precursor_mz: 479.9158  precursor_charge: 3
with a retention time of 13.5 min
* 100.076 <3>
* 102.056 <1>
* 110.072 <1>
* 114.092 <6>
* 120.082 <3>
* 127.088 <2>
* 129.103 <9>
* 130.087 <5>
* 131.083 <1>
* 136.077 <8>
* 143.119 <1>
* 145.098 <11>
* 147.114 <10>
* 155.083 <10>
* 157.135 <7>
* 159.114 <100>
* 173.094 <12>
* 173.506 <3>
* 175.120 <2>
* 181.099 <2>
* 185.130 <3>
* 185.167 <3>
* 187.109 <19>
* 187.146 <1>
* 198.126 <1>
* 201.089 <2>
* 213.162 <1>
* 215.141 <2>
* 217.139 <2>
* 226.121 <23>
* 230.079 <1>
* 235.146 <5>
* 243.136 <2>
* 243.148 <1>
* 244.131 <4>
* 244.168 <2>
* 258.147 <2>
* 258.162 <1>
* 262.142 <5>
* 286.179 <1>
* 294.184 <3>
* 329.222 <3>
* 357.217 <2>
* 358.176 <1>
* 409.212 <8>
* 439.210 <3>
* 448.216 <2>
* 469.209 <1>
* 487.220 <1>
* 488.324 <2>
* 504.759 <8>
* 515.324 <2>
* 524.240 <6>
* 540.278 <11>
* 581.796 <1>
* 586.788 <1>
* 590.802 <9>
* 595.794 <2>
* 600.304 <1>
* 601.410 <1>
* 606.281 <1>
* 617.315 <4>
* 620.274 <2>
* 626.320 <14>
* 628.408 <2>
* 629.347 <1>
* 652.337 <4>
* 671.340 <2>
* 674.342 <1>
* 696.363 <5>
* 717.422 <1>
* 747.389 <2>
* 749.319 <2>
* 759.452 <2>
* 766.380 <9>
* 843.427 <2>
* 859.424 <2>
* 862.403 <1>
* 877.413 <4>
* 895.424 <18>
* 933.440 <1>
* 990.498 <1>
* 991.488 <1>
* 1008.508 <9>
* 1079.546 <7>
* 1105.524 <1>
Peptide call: SVATAIENKDFDK
Probability: 99%
Modifications: none | Monoisotopic mass: 1436.7147 Da | Explained intensity: 74% | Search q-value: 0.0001 | Order taken from the database: S1-V2
What each peak is:
y1	147.114
y2	262.142
y3	409.212
y4	524.240
y5	652.337
y6	766.380
y7	895.424
y7^2	448.216
y8	1008.508
y8^2	504.759
y9	1079.546
y9^2	540.278
y10^2	590.802
y11^2	626.320
b2	187.109
b3	258.147
y1-H2O	129.103
y1-NH3	130.087
y2-H2O	244.131
y7-H2O	877.413
y7-H2O^2	439.210
y8-H2O	990.498
y8-NH3	991.488
y10-H2O^2	581.796
y11-H2O^2	617.315
a2	159.114
AT-CO internal	145.098
AT-H2O internal	155.083
AI-CO internal	157.135
AT internal	173.094
AI internal	185.130
IE-CO internal	215.141
IE internal	243.136
NK internal	243.148
TAI internal	286.179
ATAI internal	357.217
NKD internal	358.176
ENKD internal	487.220
E immonium	102.056
F immonium	120.082

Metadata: The sample material stems from Saccharomyces cerevisiae. Yeast OrthoRep populations carrying the Arabidopsis methionine synthases AtMS1 or AtMS2 were continuously evolved under rising selenomethionine in methionine-free medium. Label-free untargeted proteomics compared evolved with unevolved (starter) populations of each enzyme to assess target enzyme abundance and host methionine metabolic adaptation. Sample details: method: nano C18 LC, Orbitrap Fusion DDA, label-free. The sample was digested using trypsin. Which fragmentation method? HCD.